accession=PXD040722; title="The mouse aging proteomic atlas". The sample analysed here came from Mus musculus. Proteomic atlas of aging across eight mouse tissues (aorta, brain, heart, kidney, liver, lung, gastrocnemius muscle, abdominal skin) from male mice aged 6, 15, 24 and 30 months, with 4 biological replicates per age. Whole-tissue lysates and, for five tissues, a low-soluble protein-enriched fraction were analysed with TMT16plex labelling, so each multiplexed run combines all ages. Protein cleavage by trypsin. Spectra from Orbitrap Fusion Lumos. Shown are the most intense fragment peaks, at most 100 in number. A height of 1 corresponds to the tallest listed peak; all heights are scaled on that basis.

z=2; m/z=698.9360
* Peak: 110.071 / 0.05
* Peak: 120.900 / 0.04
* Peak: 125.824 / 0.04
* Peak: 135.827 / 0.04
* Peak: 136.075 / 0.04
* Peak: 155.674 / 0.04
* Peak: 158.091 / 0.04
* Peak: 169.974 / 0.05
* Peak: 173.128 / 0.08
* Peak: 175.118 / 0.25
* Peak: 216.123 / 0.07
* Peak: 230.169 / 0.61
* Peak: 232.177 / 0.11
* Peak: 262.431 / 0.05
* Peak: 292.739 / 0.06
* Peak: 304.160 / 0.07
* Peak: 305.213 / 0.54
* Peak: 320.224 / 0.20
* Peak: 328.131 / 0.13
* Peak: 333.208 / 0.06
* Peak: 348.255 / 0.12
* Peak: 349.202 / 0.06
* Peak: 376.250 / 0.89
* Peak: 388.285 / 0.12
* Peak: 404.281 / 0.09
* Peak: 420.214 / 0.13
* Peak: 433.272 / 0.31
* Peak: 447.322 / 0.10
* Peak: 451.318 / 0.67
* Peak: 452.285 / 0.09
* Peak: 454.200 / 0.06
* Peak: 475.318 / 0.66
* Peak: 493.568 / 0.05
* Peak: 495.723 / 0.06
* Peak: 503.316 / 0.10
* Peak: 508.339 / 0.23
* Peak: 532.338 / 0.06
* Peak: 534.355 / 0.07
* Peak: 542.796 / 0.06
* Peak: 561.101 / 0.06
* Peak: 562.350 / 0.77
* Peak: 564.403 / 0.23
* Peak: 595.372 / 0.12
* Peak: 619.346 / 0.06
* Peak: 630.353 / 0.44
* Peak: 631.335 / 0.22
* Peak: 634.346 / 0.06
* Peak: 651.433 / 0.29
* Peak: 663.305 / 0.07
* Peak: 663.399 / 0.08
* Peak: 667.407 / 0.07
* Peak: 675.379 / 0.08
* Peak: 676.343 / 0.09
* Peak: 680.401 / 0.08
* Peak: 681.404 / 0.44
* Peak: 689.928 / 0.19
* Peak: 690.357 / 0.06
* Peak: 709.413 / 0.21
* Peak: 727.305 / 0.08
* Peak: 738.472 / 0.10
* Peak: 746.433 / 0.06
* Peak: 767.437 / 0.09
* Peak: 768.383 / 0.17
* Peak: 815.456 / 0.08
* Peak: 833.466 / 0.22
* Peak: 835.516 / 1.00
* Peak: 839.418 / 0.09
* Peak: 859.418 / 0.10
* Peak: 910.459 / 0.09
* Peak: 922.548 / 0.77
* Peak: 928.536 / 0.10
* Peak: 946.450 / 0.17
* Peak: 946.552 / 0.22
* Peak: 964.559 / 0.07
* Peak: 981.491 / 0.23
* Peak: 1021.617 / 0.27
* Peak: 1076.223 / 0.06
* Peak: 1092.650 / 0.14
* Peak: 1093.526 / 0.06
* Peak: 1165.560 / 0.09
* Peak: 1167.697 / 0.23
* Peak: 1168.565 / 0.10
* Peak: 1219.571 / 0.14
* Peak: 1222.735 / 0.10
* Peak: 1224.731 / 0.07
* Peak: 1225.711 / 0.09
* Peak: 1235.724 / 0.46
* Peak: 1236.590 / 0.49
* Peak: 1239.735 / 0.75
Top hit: (+304.21)-AVSPSSLK(+304.21) - very strong, 99%
Chemical formula: C50[13C]14H111N11[15N]4O18
Calculated mass: 1395.8583 Da
Precursor error: -0.6 ppm
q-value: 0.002
Measured neutral mass: 1395.857 Da
Order not shown by the fragments: none
Interpreted peaks: y1 at 451.318 | y2 at 564.403 | y3 at 651.433 | y4 at 738.472 | y5 at 835.516 | y6 at 922.548 | y7 at 1021.617 | b1 at 376.250 | b2 at 475.318 | b3 at 562.350 | b5 at 746.433 | b6 at 833.466 | b7 at 946.552 | b6-H2O at 815.456 | b7-H2O at 928.536 | a1 at 348.255 | a2 at 447.322 | a3 at 534.355 | parent-H2O^2 at 689.928 | whole tag at 305.213